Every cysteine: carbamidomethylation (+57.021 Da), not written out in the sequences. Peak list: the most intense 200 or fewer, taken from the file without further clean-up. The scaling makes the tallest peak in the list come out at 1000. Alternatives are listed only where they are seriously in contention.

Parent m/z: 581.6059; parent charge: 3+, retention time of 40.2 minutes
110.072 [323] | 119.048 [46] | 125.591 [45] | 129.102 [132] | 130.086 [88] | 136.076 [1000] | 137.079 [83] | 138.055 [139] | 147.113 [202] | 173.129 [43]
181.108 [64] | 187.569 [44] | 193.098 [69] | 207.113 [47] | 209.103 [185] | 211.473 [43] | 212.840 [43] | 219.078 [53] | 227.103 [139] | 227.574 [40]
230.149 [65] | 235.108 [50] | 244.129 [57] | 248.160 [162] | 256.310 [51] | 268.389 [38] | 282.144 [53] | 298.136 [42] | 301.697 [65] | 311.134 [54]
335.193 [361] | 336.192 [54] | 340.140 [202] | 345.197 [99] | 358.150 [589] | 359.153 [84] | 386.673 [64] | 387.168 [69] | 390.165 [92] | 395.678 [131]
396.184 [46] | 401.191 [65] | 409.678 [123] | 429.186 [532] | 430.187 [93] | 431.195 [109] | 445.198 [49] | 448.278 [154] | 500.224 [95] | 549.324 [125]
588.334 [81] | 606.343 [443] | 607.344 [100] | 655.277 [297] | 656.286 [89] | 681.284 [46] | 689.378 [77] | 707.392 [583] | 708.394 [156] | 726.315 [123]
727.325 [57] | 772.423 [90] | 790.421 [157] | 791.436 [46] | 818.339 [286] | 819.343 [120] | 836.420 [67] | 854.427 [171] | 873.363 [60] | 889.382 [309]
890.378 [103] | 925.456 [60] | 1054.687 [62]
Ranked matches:
- GYHAPEYAM[+15.9949]TGTLSTK, probability 0.99
Modifications: oxidation on M9; Elemental formula: C76H115N19O26S; Theoretical neutral mass: 1741.7981 Da; Explained intensity: 80%; Bond coverage: 12 of 15; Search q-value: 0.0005; Protein match: Receptor-like cytoplasmic kinase 1 (CARK1, Q9LUT0); Taxon: Arabidopsis thaliana; Termini: one end was not made by the enzyme; Order taken from the database: G1-H3, P5-E6
Labelled peaks:
147.113  y1
248.160  y2
335.193  y3
448.278  y4
549.324  y5
606.343  y6
707.392  y7
854.427  y8
925.456  y9
358.150  b3
429.186  b4
655.277  b6
818.339  b7
409.678  b7++
889.382  b8
445.198  b8++
129.102  y1-H2O
130.086  y1-NH3
230.149  y2-H2O
588.334  y6-H2O
689.378  y7-H2O
345.197  y7-H2O++
836.420  y8-H2O
340.140  b3-H2O
193.098  a2
401.191  a4
181.108  internal HA-CO
207.113  internal YA-CO
209.103  internal HA
219.078  internal AM[+15.9949]
227.103  internal PE
235.108  internal YA
390.165  internal PEY
110.072  Imm-H
136.076  Imm-Y
137.079  Imm-Y isotope
359.153  b3 isotope
430.187  b4 isotope
607.344  y6 isotope
656.286  b6 isotope
708.394  y7 isotope
819.343  b7 isotope
890.378  b8 isotope

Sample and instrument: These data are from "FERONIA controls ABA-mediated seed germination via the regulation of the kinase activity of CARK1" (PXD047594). Source organism: Arabidopsis thaliana. Conditions of this sample: material: immunoprecipitated protein; extract: immunoprecipitation, tryptic digest. Enzyme used for proteolysis: trypsin. Which instrument and fragmentation? Q Exactive HF and HCD.